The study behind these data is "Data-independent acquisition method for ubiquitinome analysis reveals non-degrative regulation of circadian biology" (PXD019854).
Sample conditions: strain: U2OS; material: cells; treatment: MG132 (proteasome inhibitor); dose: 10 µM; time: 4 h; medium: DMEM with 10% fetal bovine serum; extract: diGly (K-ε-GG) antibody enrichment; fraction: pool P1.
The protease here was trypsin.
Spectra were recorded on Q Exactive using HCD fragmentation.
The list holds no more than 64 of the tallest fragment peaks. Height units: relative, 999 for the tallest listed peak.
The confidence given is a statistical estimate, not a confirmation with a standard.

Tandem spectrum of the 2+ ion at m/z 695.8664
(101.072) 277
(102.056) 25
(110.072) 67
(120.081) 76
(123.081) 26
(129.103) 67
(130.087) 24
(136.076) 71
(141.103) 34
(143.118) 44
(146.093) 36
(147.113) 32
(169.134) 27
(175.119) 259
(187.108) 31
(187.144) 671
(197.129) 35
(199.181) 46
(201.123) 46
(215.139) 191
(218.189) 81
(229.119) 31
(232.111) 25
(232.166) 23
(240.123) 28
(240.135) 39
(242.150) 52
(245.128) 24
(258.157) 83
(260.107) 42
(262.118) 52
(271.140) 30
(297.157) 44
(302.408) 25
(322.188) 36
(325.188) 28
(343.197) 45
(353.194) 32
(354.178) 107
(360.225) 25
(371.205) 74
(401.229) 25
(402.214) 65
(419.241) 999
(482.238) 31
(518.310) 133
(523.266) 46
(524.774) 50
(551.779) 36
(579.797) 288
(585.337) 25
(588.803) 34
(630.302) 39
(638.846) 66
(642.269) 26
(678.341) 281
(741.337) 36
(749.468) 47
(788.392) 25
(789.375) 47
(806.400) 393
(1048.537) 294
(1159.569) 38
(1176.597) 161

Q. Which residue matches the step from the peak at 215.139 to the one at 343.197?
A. The gap comes to 128.058. The residue that fits is glutamine (Q), residue mass 128.059.

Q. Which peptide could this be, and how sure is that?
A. TLQK(+114.04)QC(+57.02)VPFR - 99%

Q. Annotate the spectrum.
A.
imm(Q) 101.072
imm(F) 120.081
y1 175.119
a2 187.144
b2-H2O 197.129
b2 215.139
int(C(+57.02)V-CO) 232.111
int(LQ) 242.150
int(PF) 245.128
int(C(+57.02)V) 260.107
y2 322.188
b3-H2O 325.188
b3 343.197
int(QK(+114.04)) 371.205
y3-H2O 401.229
y3-NH3 402.214
y3 419.241
y4 518.310
y7^2 524.774
b4 585.337
y8^2 588.803
int(K(+114.04)QC(+57.02)V) 630.302
y5 678.341
y6-NH3 789.375
y6 806.400
y7 1048.537
y8-NH3 1159.569
y8 1176.597